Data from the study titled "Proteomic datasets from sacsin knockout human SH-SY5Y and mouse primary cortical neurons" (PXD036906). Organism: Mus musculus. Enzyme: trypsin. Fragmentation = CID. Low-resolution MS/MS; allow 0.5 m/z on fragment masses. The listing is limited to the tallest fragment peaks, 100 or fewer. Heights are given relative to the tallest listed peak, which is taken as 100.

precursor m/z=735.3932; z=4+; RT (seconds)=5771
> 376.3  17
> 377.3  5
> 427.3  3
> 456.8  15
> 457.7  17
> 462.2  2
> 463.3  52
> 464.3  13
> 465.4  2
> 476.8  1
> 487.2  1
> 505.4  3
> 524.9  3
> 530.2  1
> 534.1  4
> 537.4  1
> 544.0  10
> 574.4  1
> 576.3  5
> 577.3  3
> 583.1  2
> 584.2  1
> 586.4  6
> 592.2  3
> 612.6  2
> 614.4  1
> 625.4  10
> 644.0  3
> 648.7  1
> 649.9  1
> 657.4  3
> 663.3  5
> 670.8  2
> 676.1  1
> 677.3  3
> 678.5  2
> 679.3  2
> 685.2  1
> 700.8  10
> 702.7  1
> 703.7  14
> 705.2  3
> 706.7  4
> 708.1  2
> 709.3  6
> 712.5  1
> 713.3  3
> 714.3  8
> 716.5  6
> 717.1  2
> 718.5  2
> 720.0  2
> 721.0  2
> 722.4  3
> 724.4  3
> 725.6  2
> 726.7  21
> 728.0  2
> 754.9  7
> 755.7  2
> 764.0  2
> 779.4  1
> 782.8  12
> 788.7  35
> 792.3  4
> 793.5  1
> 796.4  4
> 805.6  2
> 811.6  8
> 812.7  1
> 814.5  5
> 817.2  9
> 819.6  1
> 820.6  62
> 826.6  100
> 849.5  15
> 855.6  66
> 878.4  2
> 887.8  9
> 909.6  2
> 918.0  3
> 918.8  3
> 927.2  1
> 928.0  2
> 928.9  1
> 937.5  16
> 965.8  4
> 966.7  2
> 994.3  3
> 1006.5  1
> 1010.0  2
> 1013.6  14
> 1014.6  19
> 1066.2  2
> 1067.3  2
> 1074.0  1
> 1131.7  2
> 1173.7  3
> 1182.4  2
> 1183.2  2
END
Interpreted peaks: 376.3 [y1] | 377.3 [y1 isotope] | 463.3 [y2] | 464.3 [y2 isotope] | 544.0 [b7++] | 576.3 [y3] | 625.4 [b14+++] | 677.3 [y4] | 678.5 [y4 isotope] | 716.5 [b4] | 788.7 [b19+++] | 826.6 [b5-H2O or b20+++] | 855.6 [b21+++] | 887.8 [b13++] | 937.5 [b14++] | 965.8 [b15++] | 994.3 [b16++] | 1131.7 [b18++]
Interpretation: [TMT6plex]-HHVIQELPLDNTFVGGC[Carbamidomethyl]DTLSK[TMT6plex], very strong
Precursor mass error: +0.4 ppm
Explained intensity: 48%
Cleavages seen: 10 of 21
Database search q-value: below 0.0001
Protein's organism: Mus musculus
Neutral mass: 2937.544 Da